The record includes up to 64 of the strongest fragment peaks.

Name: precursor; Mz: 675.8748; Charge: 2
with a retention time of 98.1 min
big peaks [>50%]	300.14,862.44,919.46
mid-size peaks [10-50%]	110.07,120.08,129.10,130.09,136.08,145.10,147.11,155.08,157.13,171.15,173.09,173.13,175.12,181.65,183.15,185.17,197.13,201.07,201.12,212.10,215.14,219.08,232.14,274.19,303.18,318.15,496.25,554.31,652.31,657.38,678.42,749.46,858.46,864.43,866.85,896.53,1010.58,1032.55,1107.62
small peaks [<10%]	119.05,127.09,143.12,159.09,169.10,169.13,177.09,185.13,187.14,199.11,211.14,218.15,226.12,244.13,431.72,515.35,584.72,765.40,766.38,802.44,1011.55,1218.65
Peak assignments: 147.11 y1 | 218.15 y2 | 515.35 y5 | 678.42 y6 | 749.46 y7 | 896.53 y8 | 1010.58 y9 | 1107.62 y10 | 554.31 y10++ | 173.09 b2 | 244.13 b3 | 129.10 y1-H2O | 130.09 y1-NH3 | 201.12 y2-NH3 | 155.08 b2-H2O | 226.12 b3-H2O | 145.10 a2 | 120.08 imm. F | 136.08 imm. Y
Possible identities:
#1 TAAPNFAYALLAK | 0.99
Formula: C64H99N15O17 | Calculated mass: 1349.7343 Da | Precursor error: +0.5 ppm | Matched intensity: 29% | Cleavages seen: 9 of 12 | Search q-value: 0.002 | Source protein: Putative ligase Rv1013 (pks16, O05598) | Protein positions: 250-262 | Organism: Mycobacterium tuberculosis | Specificity: one end was not made by the enzyme | Residues whose order the peaks leave open: T1-A2, A9-L11

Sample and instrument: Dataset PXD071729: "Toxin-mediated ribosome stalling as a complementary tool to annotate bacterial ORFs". The sample was obtained from Mycobacterium tuberculosis H37Rv. Digestion: trypsin. Spectra were acquired on Orbitrap Eclipse.